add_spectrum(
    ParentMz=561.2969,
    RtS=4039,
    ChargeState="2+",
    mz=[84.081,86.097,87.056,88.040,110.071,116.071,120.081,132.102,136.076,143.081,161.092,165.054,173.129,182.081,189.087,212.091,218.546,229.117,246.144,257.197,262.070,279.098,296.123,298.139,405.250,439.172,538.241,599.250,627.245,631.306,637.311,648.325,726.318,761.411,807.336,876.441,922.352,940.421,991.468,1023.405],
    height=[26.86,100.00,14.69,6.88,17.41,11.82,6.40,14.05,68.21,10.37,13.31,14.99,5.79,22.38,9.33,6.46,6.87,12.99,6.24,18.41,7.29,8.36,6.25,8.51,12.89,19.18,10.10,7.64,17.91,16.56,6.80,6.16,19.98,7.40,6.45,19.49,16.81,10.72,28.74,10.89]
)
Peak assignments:
132.102,y1 +I
246.144,y2 +N
405.250,b3 +KYI
648.325,b5 +EN
761.411,b6 +L
876.441,b7 +D
229.117,y2-NH3
631.306,b5-NH3
84.081,Imm-K-NH3
86.097,Imm-L/I
87.056,Imm-N
88.040,Imm-D
136.076,Imm-Y
Possible sequences:
  KYIENLDNI 99%
Formula: C50H80N12O17 | Monoisotopic mass: 1120.5764 Da | Precursor error: +2.5 ppm | Matched intensity: 49% | Bonds covered: 5 of 8 | Source protein: Zinc finger FYVE domain-containing protein 16 (ZFYVE16, Q7Z3T8) | Species: Homo sapiens | Measured neutral mass: 1120.579 Da

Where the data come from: The sample originates from Homo sapiens. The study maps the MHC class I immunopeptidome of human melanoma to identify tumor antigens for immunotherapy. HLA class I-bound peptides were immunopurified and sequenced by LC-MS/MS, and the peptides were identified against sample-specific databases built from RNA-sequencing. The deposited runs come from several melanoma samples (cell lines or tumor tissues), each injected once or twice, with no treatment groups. Recorded for this sample: extract: MHC class I immunoprecipitated peptides. No digest: the peptides were measured without adding a protease. Measured on orbitrap.